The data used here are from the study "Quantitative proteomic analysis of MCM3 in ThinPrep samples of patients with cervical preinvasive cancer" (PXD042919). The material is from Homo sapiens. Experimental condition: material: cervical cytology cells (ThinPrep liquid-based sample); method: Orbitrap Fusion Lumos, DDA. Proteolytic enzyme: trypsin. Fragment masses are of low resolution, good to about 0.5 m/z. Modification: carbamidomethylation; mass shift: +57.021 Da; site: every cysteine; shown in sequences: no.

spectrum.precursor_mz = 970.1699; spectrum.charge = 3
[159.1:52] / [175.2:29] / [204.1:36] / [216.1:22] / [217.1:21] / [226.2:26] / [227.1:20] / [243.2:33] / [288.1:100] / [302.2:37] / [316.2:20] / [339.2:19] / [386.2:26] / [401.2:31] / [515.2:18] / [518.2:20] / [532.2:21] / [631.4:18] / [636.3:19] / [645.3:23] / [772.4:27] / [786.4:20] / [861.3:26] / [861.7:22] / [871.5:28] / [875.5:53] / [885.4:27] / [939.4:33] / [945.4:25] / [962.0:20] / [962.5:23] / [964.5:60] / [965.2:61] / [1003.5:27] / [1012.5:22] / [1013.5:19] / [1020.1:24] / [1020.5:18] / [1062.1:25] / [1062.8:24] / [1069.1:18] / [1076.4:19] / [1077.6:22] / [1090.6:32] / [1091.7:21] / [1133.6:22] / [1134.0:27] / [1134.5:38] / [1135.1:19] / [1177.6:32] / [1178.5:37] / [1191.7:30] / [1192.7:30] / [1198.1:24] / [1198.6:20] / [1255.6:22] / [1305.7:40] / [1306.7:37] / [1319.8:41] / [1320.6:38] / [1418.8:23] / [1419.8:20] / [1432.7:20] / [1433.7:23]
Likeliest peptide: SAELNKEVSTNTAMIQTSKTE(me)ITELR (very low, 30%) or SAELNKEVSTNTAMIQTSKTEITE(me)LR (very low, 15%) or SAELNKEVSTNTAMIQTSKTEITELR(me) (very low, 15%) or SAELNKE(me)VSTNTAMIQTSKTEITELR (very low, 5%)
These differ only in where the modification sits.
What each peak is, assuming the first:
- b2, 159.1
- y1, 175.2
- b3, 288.1
- y5²⁺, 316.2
- b4, 401.2
- b5, 515.2
- y4, 518.2
- y5, 631.4
- b7, 772.4
- b15-H2O²⁺, 786.4
- b8, 871.5
- y7, 875.5
- precursor-H2O³⁺, 964.5
- y8, 1003.5
- y19²⁺, 1069.1
- y9, 1090.6
- y9 13C, 1091.7
- y20²⁺, 1134.0
- y10, 1191.7
- y21²⁺, 1198.1
- y11, 1319.8
- y11 13C, 1320.6
- y12, 1432.7